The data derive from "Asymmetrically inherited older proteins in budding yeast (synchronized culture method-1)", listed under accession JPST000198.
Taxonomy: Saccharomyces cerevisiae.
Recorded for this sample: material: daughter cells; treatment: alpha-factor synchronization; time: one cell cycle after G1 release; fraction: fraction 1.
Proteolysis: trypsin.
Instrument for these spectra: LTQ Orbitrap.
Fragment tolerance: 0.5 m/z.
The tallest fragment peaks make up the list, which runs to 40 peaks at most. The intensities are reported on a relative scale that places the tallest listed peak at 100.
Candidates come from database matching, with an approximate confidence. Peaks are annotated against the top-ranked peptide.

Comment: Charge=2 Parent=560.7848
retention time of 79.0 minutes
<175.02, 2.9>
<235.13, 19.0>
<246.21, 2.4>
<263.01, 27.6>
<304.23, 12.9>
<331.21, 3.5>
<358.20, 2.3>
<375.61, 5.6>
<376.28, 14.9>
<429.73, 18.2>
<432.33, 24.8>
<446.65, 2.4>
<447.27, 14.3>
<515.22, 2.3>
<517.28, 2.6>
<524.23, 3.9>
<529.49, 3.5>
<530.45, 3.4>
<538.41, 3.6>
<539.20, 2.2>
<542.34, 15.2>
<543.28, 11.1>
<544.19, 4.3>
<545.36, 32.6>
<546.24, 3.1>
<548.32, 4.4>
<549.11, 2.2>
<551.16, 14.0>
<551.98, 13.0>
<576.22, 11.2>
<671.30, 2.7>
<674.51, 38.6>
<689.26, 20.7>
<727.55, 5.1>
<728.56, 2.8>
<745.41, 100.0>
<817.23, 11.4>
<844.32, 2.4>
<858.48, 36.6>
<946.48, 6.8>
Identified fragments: y1 +R (175.02), y2 +E (304.23), y3 +Q (432.33), y4 +L (545.36), y5 +E (674.51), y6 +A (745.41), y7 +I (858.48), y7++ (429.73), b2 +DF (263.01), b3 +I (376.28), b4 +A (447.27), b5 +E (576.22), b6 +L (689.26), b7 +Q (817.23), b8 +E (946.48), y6-H2O (727.55), b3-H2O (358.20), b6-H2O (671.30), a2 (235.13), a5 (548.32), y4 isotope (546.24), y6-H2O isotope (728.56)
Hits:
- DFIAELQER, probability 99%
Mods: none
Elemental formula: C49H77N13O17
Calculated mass: 1119.5560 Da
Error: -0.9 ppm
Intensity explained: 81%